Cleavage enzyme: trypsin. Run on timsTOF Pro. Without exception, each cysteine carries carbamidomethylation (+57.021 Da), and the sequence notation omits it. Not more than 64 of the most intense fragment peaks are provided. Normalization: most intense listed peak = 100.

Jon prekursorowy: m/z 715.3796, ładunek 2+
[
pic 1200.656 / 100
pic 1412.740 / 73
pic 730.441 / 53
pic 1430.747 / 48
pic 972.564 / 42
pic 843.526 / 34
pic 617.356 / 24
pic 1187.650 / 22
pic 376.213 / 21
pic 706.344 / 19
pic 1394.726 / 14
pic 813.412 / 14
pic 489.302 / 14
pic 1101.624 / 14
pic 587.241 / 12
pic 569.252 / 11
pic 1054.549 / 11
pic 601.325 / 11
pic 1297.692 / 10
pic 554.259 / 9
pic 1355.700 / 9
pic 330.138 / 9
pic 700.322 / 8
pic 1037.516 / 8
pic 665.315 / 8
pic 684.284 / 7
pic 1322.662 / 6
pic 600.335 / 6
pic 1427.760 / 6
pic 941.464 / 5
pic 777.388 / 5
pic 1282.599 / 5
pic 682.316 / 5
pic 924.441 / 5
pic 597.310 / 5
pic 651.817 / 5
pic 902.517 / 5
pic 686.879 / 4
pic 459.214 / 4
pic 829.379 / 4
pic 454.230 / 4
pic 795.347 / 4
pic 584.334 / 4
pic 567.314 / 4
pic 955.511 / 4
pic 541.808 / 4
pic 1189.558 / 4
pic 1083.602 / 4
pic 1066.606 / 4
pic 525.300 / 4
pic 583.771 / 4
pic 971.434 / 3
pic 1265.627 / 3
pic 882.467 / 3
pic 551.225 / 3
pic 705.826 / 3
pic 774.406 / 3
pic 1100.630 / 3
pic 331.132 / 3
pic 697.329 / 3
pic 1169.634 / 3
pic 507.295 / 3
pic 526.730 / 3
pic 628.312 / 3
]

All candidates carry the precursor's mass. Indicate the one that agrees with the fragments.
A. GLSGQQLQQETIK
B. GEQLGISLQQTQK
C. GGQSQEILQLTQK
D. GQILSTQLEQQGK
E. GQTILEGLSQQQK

GGQSQEILQLTQK (C).

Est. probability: 99%
Fragment ions: 730.441 = y6, 972.564 = y8, 843.526 = y7, 617.356 = y5, 1187.650 = y10, 376.213 = y3, 813.412 = b8, 489.302 = y4, 587.241 = b6, 1054.549 = b10, 1297.692 = y11-H2O, 1355.700 = y12-NH3, 330.138 = b4, 700.322 = b7, 1037.516 = b10-NH3, 600.335 = y5-NH3, 941.464 = b9, 682.316 = b7-H2O, 924.441 = b9-NH3, 686.879 = y12++, 541.808 = y9-H2O++, 1083.602 = y9-NH3, 1265.627 = b12-H2O, 1100.630 = y9, 1169.634 = y10-H2O